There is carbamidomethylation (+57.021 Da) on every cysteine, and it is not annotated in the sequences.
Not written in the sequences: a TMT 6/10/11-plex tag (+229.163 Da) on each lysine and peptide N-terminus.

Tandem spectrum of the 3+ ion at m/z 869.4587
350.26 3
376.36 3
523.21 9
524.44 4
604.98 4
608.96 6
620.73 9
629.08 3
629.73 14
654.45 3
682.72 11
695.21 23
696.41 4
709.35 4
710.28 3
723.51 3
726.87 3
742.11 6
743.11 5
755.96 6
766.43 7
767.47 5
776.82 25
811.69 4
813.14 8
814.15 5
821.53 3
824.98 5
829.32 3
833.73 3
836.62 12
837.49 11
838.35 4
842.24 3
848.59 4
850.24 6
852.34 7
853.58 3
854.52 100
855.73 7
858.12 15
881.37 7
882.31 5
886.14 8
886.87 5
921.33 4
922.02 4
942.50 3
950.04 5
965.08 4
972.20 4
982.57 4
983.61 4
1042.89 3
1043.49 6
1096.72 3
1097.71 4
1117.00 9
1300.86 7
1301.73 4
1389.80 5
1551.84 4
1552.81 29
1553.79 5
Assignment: AHALTLPNCVGFNTN(deam)GWFK [0.98]
Modifications: deamidation on N15 | Formula: C114[13C]8H182N28[15N]2O31S | Theoretical neutral mass: 2605.3517 Da | Mass error: +1.0 ppm | Share of listed intensity explained: 38% | Cleavages seen: 10 of 18 | From protein: Alpha-galactosidase (PAPYR_53, A0ABQ8V192) | Protein's organism: Paratrimastix pyriformis
Fragment assignments:
y1: 376.36
y2: 523.21
y3: 709.35
y4: 766.43
y5: 881.37
y6: 982.57
y7: 1096.72
y13(2+): 886.14
y14(2+): 942.50
b5: 723.51
b6: 836.62
b11(2+): 682.72
b12(2+): 755.96
b13(2+): 813.14
b14-18(2+): 854.52
y5 isotope: 882.31

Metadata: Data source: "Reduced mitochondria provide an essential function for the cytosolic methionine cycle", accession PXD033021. Sample organism: Paratrimastix pyriformis. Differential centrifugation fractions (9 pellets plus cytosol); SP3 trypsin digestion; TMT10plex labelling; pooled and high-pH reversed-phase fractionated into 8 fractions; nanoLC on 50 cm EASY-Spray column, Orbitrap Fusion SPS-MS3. Recorded for this sample: material: cells; tmt channels: differential centrifugation subcellular fractions (LOPIT). Enzyme used for proteolysis: trypsin. Setup: Orbitrap Fusion, CID. The fragment scans are low resolution (about ±0.5 m/z).